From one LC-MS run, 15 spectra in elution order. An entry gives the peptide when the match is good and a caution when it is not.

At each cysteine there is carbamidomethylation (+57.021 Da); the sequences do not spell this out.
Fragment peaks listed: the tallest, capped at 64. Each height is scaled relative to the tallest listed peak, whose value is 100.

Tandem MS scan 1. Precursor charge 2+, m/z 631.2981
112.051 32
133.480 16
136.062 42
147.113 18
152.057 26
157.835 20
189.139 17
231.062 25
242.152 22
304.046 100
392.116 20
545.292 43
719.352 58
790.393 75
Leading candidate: DDLQASSPETAK
Confidence: 90%
Other possibilities: n/a
Theoretical neutral mass: 1260.5834 Da | Backbone bonds with an ion: 5 of 11
Assigned peaks:
147.113,y1
231.062,b2
545.292,y5
719.352,y7
790.393,y8

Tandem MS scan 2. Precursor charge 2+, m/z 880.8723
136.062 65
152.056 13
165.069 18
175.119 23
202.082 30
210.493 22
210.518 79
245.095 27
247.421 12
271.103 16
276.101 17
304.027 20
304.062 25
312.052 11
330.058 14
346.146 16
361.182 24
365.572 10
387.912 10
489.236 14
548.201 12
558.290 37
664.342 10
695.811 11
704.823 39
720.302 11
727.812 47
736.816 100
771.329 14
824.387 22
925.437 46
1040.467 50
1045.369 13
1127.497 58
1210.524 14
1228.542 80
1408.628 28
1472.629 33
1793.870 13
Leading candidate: NSSPM(+15.99)TSDTSTFQGER
Confidence: 99%
Other possibilities: n/a
Theoretical neutral mass: 1759.7319 Da | Backbone bonds with an ion: 10 of 15
Assigned peaks:
175.119,y1
202.082,b2
245.095,PM(+15.99) internal
271.103,b3-H2O
361.182,y3
489.236,y4
548.201,PM(+15.99)TSD internal
704.823,y13-CH4SO^2+
727.812,y13-H2O^2+
736.816,y13^2+
771.329,y14-H2O^2+
824.387,y7
925.437,y8
1040.467,y9
1127.497,y10
1210.524,y11-H2O
1228.542,y11
1408.628,y13-CH4SO
1472.629,y13

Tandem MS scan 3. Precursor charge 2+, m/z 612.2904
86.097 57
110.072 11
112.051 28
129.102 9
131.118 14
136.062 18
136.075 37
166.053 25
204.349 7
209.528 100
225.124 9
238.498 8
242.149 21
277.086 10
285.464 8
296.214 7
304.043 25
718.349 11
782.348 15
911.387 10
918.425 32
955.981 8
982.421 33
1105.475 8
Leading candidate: IQAEYEAM(+15.99)PR
Confidence: 90%
Other possibilities: n/a
Theoretical neutral mass: 1222.5652 Da | Backbone bonds with an ion: 3 of 9
Assigned peaks:
86.097,immonium L/I
136.075,immonium Y
225.124,b2-NH3
242.149,b2
718.349,y6-CH4SO
782.348,y6
911.387,y7
982.421,y8

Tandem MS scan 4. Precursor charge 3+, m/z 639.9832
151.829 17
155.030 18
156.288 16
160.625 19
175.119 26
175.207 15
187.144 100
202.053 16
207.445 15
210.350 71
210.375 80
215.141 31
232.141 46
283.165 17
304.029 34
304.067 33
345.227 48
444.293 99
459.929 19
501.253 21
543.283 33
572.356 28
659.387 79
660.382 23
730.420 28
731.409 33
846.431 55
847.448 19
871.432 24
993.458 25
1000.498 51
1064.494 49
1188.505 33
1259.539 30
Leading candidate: GDLTRPSGSSDDASQVLGR
Confidence: 99%
Other possibilities: n/a
Theoretical neutral mass: 1916.9188 Da | Backbone bonds with an ion: 9 of 18
Assigned peaks:
175.119,y1
232.141,y2
345.227,y3
444.293,y4
543.283,b5
572.356,y5
659.387,y6
730.420,y7
871.432,b9
1188.505,b12
1259.539,b13

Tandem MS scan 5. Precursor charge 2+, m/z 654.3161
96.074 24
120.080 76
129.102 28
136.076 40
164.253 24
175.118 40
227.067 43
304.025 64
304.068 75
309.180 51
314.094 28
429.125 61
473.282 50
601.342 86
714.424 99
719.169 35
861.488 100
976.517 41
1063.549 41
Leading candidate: EDSDFLQNAIR
Confidence: 99%
Other possibilities: n/a
Theoretical neutral mass: 1306.6153 Da | Backbone bonds with an ion: 7 of 10
Assigned peaks:
120.080,immonium F
175.118,y1
227.067,b2-H2O
314.094,b3-H2O
429.125,b4-H2O
473.282,y4
601.342,y5
714.424,y6
861.488,y7
976.517,y8
1063.549,y9

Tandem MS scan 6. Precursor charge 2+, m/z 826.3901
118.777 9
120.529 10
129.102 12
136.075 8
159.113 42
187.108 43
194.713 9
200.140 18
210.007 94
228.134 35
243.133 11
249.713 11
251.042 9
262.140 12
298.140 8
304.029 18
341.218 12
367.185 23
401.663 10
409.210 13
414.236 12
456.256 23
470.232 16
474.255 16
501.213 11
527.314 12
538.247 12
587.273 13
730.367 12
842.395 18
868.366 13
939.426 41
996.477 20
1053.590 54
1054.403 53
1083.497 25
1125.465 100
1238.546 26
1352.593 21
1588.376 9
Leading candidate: SVLNLADANSEEFDK
Confidence: 90%
Other possibilities: n/a
Theoretical neutral mass: 1650.7737 Da | Backbone bonds with an ion: 8 of 14
Assigned peaks:
129.102,y1-H2O
159.113,a2
187.108,b2
262.140,y2
341.218,LNL internal
409.210,y3
414.236,b4
527.314,b5
538.247,y4
868.366,y7
1125.465,y10
1238.546,y11
1352.593,y12

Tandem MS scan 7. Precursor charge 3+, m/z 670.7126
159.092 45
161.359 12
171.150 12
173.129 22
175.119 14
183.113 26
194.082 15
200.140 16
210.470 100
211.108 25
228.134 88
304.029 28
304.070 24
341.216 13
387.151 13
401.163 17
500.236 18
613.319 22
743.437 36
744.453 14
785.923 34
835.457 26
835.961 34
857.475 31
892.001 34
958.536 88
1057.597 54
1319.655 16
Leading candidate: VQIVGDDLLVTNPTRIEK
Confidence: 90%
Other possibilities: n/a
Theoretical neutral mass: 2009.1157 Da | Backbone bonds with an ion: 7 of 17
Assigned peaks:
200.140,a2
211.108,b2-NH3
228.134,b2
341.216,b3
387.151,VGDD internal
401.163,GDDL internal
743.437,y6
785.923,y14^2+
835.457,y15^2+
835.961,y15^2+ 13C
857.475,y7
892.001,y16^2+
958.536,y8
1057.597,y9

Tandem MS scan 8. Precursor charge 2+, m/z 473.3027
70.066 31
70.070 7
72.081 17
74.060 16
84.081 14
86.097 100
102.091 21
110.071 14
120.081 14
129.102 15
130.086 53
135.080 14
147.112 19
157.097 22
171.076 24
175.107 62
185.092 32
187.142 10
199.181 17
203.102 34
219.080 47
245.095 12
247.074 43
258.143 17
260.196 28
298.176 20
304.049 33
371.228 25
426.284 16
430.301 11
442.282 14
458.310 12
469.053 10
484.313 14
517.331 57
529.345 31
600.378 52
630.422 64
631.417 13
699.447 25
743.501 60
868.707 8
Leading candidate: TTLISGLLK
Confidence: 99%
Other possibilities: n/a
Theoretical neutral mass: 944.5906 Da | Backbone bonds with an ion: 6 of 8
Assigned peaks:
74.060,a1
84.081,immonium K-NH3
86.097,immonium L/I
129.102,y1-H2O
130.086,y1-NH3
147.112,y1
175.107,a2
185.092,b2-H2O
203.102,b2
258.143,ISG internal
260.196,y2
298.176,b3-H2O
371.228,LISG internal
430.301,y4
517.331,y5
630.422,y6
743.501,y7

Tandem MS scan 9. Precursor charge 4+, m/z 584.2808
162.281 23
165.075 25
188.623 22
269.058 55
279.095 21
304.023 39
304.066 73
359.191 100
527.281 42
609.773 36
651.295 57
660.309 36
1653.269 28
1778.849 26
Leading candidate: FFGPSHHFGGFTPLYDPAPDK
Confidence: 60%
Other possibilities: n/a
Assigned peaks:
279.095,YD internal
359.191,y3
527.281,y5
609.773,b11^2+
651.295,b12-H2O^2+
660.309,b12^2+

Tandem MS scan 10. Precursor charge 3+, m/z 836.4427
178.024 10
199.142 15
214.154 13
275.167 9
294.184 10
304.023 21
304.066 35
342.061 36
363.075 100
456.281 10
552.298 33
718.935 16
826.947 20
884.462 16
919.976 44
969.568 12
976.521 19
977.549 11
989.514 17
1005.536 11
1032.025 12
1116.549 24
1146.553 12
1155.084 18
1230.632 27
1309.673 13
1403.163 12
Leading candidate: VVNDQLADANDVERPALELVAQK
Confidence: 90%
Other possibilities: n/a
Theoretical neutral mass: 2506.3027 Da | Backbone bonds with an ion: 7 of 22
Assigned peaks:
199.142,b2
275.167,y2
826.947,y15^2+
884.462,y16^2+
919.976,y17^2+
976.521,y18^2+
1032.025,b19^2+
1146.553,y21-NH3^2+
1155.084,y21^2+

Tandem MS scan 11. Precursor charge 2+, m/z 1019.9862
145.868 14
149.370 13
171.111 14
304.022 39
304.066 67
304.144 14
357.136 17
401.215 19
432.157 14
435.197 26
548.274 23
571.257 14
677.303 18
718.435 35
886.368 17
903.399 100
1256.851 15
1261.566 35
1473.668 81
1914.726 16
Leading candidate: LGFFTPDGSTLPEEADNTK
Confidence: 90%
Other possibilities: n/a
Theoretical neutral mass: 2037.9531 Da | Backbone bonds with an ion: 6 of 18
Assigned peaks:
171.111,b2
357.136,PDGS internal
548.274,y5
677.303,y6
886.368,y8-NH3
903.399,y8
1261.566,y12
1473.668,y14

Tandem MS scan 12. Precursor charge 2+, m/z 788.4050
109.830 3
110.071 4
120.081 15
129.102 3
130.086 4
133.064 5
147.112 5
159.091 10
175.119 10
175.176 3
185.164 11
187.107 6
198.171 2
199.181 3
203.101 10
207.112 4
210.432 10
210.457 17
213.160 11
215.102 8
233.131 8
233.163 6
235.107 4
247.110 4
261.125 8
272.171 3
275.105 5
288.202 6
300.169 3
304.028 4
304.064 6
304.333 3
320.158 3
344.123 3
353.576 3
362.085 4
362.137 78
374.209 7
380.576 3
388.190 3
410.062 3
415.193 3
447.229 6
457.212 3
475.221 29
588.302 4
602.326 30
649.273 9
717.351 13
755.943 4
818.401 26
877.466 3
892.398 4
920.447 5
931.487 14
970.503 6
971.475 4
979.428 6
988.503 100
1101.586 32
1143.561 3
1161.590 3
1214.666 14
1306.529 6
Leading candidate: DVM(+15.99)LLGLTDGQEIR
Confidence: 99%
Other possibilities: n/a
Theoretical neutral mass: 1574.7974 Da | Backbone bonds with an ion: 10 of 13
Assigned peaks:
175.119,y1
187.107,a2
215.102,b2
233.131,M(+15.99)L-CO internal
247.110,VM(+15.99) internal
261.125,M(+15.99)L internal
288.202,y2
344.123,b3-H2O
362.137,b3
374.209,M(+15.99)LL internal
447.229,a4
457.212,b4-H2O
475.221,b4
588.302,b5
602.326,y5
717.351,y6
818.401,y7
931.487,y8
971.475,y9-NH3
988.503,y9
1101.586,y10
1214.666,y11

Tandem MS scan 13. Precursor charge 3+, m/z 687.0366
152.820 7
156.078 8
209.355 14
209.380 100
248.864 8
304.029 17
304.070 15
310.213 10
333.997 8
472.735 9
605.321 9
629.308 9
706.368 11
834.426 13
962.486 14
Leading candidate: VDEATLIELLQQTSAASAAK
Confidence: 90%
Other possibilities: n/a
Theoretical neutral mass: 2058.0845 Da | Backbone bonds with an ion: 5 of 19
Assigned peaks:
605.321,y7
629.308,b6
706.368,y8
834.426,y9
962.486,y10

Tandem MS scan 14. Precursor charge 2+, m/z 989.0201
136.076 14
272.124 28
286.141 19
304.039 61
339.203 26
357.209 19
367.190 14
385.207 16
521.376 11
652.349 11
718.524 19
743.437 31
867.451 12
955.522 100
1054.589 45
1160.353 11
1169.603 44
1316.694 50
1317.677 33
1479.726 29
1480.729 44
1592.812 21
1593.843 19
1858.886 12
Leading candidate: LDGVLYFDVPDNILVER
Confidence: 99%
Other possibilities: n/a
Theoretical neutral mass: 1976.0255 Da | Backbone bonds with an ion: 8 of 16
Assigned peaks:
136.076,immonium Y
272.124,DGV internal
286.141,b3
385.207,b4
743.437,y6
955.522,y8
1054.589,y9
1169.603,y10
1316.694,y11
1479.726,y12
1480.729,y12 13C
1592.812,y13

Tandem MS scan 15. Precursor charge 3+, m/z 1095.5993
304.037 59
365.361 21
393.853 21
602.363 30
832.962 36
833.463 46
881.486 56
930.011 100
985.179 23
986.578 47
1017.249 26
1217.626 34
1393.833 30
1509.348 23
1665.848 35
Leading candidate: SLGFSTQLDPGLPIPPPPEELLGLVDALVGSR
Confidence: 60%
Other possibilities: n/a
Assigned peaks:
602.363,y6
832.962,y16^2+
833.463,y16^2+ 13C
881.486,y17^2+
930.011,y18^2+
986.578,y10

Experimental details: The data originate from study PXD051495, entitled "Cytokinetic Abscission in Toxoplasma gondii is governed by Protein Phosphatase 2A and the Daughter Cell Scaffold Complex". The sample was sourced from Toxoplasma gondii. Parasite lysates immunoprecipitated with anti-Ty or anti-myc on protein A beads; iST kit (IP) or urea/trypsin in-solution digestion (input); nanoLC C18 90 min gradient, Q Exactive HF, data-dependent HCD. Proteins were subjected to digestion with trypsin. Mass spectrometer: Q Exactive HF.